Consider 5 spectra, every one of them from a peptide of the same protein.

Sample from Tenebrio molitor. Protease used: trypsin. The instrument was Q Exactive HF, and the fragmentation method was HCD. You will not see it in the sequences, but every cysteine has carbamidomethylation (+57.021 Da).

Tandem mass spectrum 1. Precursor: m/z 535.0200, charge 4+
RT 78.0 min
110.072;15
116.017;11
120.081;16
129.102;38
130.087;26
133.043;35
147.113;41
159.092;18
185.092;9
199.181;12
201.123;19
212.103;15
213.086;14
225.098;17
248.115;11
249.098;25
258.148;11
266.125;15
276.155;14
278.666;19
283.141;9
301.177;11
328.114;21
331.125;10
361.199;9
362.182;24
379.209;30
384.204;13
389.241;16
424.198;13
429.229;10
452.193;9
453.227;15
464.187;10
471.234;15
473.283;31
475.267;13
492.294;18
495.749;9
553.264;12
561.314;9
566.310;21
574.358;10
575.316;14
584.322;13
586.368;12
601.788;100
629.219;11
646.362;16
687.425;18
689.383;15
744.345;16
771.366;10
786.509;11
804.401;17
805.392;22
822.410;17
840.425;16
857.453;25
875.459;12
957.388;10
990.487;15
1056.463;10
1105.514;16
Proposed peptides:
  QHLLSQDLPDDWDKEAVK - near certain
Assigned peaks: 110.072 = Imm-H | 129.102 = y1-H2O | 130.087 = y1-NH3 | 147.113 = y1 | 159.092 = Imm-W | 185.092 = int(PD-CO) | 201.123 = int(LS) | 213.086 = int(PD) | 248.115 = b2-H2O | 249.098 = b2-NH3 | 266.125 = b2 | 328.114 = int(PDD) | 331.125 = int(SQD) | 361.199 = b3-H2O | 362.182 = b3-NH3 | 379.209 = b3 | 475.267 = b4-NH3 | 492.294 = b4 | 495.749 = y8(2+) | 553.264 = y9(2+) | 561.314 = b5-H2O | 574.358 = y5 | 601.788 = y10(2+) | 629.219 = int(PDDWD) | 689.383 = y6 | 771.366 = y13-NH3(2+) | 804.401 = b7-H2O | 805.392 = b7-NH3 | 822.410 = b7 | 857.453 = y7-H2O | 875.459 = y7 | 990.487 = y8 | 1105.514 = y9

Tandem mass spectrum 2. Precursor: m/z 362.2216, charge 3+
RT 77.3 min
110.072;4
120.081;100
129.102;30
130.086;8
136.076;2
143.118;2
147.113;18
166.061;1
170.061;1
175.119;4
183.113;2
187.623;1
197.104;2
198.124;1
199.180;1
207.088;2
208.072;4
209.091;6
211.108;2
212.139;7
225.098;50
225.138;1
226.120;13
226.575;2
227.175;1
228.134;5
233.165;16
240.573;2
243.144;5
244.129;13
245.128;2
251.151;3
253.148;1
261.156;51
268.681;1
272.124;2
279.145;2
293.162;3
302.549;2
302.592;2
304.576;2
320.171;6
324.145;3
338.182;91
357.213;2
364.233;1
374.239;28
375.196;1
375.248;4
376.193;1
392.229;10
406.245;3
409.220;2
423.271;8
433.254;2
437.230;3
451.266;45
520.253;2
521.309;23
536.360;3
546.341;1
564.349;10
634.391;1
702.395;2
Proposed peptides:
  SHLLLFLNK - near certain
Assigned peaks: 110.072 = Imm-H | 120.081 = Imm-F | 129.102 = y1-H2O | 130.086 = y1-NH3 | 147.113 = y1 | 187.623 = y3(2+) | 197.104 = a2 | 199.180 = int(LL-CO) | 207.088 = b2-H2O | 225.098 = b2 | 227.175 = int(LL) | 228.134 = int(LN) | 243.144 = y2-H2O | 244.129 = y2-NH3 | 251.151 = int(HL) | 261.156 = y2 | 320.171 = b3-H2O | 338.182 = b3 | 357.213 = y3-NH3 | 364.233 = int(HLL) | 374.239 = y3 | 423.271 = a4 | 433.254 = b4-H2O | 451.266 = b4 | 521.309 = y4 | 546.341 = b5-H2O | 564.349 = b5 | 634.391 = y5

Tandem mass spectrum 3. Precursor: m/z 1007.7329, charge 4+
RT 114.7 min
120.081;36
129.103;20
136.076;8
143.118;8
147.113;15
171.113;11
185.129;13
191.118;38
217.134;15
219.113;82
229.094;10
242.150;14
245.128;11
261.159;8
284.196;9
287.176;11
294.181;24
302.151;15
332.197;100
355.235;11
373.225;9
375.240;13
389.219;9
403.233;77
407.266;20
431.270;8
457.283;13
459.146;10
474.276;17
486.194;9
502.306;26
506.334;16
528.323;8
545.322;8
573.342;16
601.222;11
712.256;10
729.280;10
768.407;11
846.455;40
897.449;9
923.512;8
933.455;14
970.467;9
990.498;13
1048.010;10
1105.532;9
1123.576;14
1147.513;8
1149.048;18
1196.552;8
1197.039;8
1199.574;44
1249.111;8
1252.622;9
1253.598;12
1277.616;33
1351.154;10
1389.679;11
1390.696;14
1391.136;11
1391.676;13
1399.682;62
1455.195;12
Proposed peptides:
  AFLAVAANNDDQPFGVTSDDSVFKEHEAECGSIVLFK - near certain
Assigned peaks: 120.081 = Imm-F | 129.103 = y1-H2O | 143.118 = int(AV-CO) | 147.113 = y1 | 171.113 = int(AV) | 185.129 = int(LA) | 191.118 = a2 | 217.134 = int(PF-CO) | 219.113 = b2 | 229.094 = int(NN) | 242.150 = int(AVA) | 245.128 = int(PF) | 261.159 = int(FL) | 284.196 = int(LAV) | 294.181 = y2 | 302.151 = int(PFG) | 332.197 = b3 | 355.235 = int(LAVA) | 375.240 = a4 | 403.233 = b4 | 407.266 = y3 | 459.146 = int(NNDD) | 502.306 = b5 | 506.334 = y4 | 573.342 = b6 | 897.449 = y15(2+) | 923.512 = y8 | 933.455 = y25(3+) | 970.467 = b10-NH3 | 990.498 = y17(2+) | 1048.010 = y18(2+) | 1105.532 = y19(2+) | 1123.576 = y10 | 1149.048 = y20(2+) | 1199.574 = y21(2+) | 1249.111 = y22(2+) | 1252.622 = y11 | 1277.616 = y23(2+) | 1351.154 = y24(2+) | 1389.679 = y12 | 1391.136 = y25-NH3(2+) | 1399.682 = y25(2+) | 1455.195 = y26-NH3(2+)

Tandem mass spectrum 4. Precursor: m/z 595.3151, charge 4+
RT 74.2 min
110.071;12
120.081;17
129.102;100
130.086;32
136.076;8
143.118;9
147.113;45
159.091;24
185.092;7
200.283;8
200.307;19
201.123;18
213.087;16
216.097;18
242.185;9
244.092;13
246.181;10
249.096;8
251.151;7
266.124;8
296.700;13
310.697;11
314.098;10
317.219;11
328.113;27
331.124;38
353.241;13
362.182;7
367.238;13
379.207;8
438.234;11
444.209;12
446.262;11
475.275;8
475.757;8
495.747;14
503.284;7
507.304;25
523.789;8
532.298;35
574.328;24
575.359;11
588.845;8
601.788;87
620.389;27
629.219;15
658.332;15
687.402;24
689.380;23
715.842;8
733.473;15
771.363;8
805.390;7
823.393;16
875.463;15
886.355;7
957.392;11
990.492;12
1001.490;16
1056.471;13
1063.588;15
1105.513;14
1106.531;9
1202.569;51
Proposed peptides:
  LKQHLLSQDLPDDWDKEAVK - near certain
Assigned peaks: 110.071 = Imm-H | 129.102 = y1-H2O | 130.086 = y1-NH3 | 147.113 = y1 | 159.091 = Imm-W | 185.092 = int(PD-CO) | 201.123 = int(LS) | 213.087 = int(PD) | 216.097 = int(SQ) | 242.185 = b2 | 244.092 = int(QD) | 246.181 = y2 | 251.151 = int(HL) | 266.124 = int(QH) | 310.697 = b5(2+) | 317.219 = y3 | 328.113 = int(PDD) | 331.124 = int(SQD) | 367.238 = b6(2+) | 379.207 = int(QHL) | 438.234 = y7(2+) | 444.209 = int(LSQD) | 446.262 = y4 | 495.747 = y8(2+) | 507.304 = b4 | 523.789 = b9-NH3(2+) | 532.298 = b9(2+) | 588.845 = b10(2+) | 601.788 = y10(2+) | 620.389 = b5 | 629.219 = int(PDDWD) | 658.332 = y11(2+) | 689.380 = y6 | 715.842 = y12(2+) | 733.473 = b6 | 771.363 = y13-NH3(2+) | 823.393 = y14(2+) | 875.463 = y7 | 990.492 = y8 | 1063.588 = b9 | 1105.513 = y9 | 1202.569 = y10

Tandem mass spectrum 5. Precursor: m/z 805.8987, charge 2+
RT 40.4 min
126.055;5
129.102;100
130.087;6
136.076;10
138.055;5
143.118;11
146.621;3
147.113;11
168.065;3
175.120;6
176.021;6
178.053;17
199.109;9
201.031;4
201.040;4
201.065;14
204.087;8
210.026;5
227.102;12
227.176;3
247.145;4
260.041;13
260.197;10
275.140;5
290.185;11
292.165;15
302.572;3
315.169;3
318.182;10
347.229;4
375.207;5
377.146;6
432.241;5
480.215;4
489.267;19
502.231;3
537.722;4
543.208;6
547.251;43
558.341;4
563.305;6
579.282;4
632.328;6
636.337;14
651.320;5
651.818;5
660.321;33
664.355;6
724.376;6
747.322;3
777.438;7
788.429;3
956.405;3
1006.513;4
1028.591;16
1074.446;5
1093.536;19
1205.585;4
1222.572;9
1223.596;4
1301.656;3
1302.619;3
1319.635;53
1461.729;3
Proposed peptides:
  YKPESNDLTSESIK - near certain
Assigned peaks: 129.102 = y1-H2O | 130.087 = y1-NH3 | 136.076 = Imm-Y | 147.113 = y1 | 260.197 = y2 | 275.140 = b2-NH3 | 292.165 = b2 | 347.229 = y3 | 543.208 = int(PESND) | 563.305 = y5 | 651.320 = y12-H2O(2+) | 651.818 = y12-H2O(2+) M+1 | 660.321 = y12(2+) | 664.355 = y6 | 724.376 = y13(2+) | 777.438 = y7 | 1006.513 = y9 | 1093.536 = y10 | 1222.572 = y11 | 1302.619 = y12-NH3 | 1319.635 = y12

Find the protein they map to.
Protein disulfide-isomerase (GEV33_011482, A0A8J6HC11).

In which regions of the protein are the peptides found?
AFLAVAANNDDQPFGVTSDDSVFKEHEAECGSIVLFK (171-207), SHLLLFLNK (255-263), YKPESNDLTSESIK (327-340), LKQHLLSQDLPDDWDKEAVK (351-370), QHLLSQDLPDDWDKEAVK (353-370).

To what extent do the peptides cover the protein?
They cover 80 of 498 residues (16%).